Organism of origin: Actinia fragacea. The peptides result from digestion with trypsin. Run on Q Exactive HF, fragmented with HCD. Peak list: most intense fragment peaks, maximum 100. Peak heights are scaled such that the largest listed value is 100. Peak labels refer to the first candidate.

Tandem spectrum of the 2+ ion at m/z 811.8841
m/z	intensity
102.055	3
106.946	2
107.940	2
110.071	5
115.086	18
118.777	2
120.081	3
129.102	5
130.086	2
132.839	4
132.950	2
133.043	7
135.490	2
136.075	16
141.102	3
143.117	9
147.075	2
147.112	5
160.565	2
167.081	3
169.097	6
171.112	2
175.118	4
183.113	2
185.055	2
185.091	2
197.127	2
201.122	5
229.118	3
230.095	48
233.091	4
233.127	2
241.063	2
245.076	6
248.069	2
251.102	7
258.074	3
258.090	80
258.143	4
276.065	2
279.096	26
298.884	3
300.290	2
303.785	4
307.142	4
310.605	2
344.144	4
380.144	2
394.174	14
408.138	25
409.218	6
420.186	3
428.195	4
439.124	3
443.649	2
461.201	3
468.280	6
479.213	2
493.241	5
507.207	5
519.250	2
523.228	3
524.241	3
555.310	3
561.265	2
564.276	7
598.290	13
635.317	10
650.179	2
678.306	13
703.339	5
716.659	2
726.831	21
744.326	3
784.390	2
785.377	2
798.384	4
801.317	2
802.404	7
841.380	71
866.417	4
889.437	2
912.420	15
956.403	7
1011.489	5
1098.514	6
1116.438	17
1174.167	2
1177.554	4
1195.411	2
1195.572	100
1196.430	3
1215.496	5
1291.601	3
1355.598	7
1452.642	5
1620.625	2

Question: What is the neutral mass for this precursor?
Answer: Computed: 1621.754 Da. Method: (m/z − 1.00728) × 2.

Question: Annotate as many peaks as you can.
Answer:
* 147.112 = y1
* 307.142 = y2
* 564.276 = y5
* 635.317 = y6
* 798.384 = y7
* 912.420 = y8
* 1011.489 = y9
* 1098.514 = y10
* 1195.572 = y11
* 598.290 = y11++
* 1355.598 = y12
* 678.306 = y12++
* 1452.642 = y13
* 726.831 = y13++
* 171.112 = b2
* 428.195 = b4
* 129.102 = y1-H2O
* 130.086 = y1-NH3
* 1177.554 = y11-H2O
* 143.117 = a2
* 258.143 = internal GVT
* 561.265 = internal PSVNY
* 133.043 = Imm-C(cam)
* 136.075 = Imm-Y

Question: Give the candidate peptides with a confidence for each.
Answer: GLPC(+57.02)PSVNYAGVTC(+57.02)K (confidence 99%)

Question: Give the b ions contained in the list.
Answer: b2 and b4.